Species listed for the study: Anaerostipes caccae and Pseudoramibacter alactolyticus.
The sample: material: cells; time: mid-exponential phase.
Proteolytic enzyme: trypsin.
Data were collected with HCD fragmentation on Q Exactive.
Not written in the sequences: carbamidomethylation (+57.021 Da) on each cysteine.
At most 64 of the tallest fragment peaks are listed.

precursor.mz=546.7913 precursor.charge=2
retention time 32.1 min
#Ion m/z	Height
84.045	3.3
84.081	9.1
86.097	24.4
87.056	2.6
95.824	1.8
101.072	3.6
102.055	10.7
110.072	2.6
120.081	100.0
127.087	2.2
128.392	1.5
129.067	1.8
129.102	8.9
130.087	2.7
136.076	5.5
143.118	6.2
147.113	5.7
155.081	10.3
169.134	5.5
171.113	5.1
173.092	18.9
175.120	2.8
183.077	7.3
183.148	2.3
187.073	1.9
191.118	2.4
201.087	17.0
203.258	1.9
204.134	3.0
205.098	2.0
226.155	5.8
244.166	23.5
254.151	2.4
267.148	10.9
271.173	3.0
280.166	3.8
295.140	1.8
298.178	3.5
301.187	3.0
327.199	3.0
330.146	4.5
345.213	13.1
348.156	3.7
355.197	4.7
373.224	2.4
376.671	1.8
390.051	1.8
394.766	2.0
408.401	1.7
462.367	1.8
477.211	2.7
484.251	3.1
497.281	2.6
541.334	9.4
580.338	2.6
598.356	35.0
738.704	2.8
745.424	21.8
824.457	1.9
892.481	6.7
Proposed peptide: EAFFGPVTPK
Match probability: 0.99
Formula: C53H77N11O14 | Monoisotopic mass: 1091.5651 Da | Mass error: +2.7 ppm | Intensity explained: 74% | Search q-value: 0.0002 | From protein: Glucosamine-6-phosphate deaminase (nagB, B0MGE9) | Residues: 225-234 | Stretches of unproven order: E1-A2, P6-V7
Peak identities:
147.113  y1 +K
244.166  y2 +P
345.213  y3 +T
541.334  y5 +PV
271.173  y5²⁺
598.356  y6 +G
745.424  y7 +F
201.087  b2 +EA
348.156  b3 +F
129.102  y1-H2O
130.087  y1-NH3
226.155  y2-H2O
327.199  y3-H2O
183.077  b2-H2O
330.146  b3-H2O
477.211  b4-H2O
102.055  a1
173.092  a2
127.087  internal GP-CO
155.081  internal GP
205.098  internal FG
254.151  internal GPV
280.166  internal PVT-H2O
298.178  internal PVT
355.197  internal GPVT
84.045  imm(E-H2O)
84.081  imm(K-NH3)
120.081  imm(F)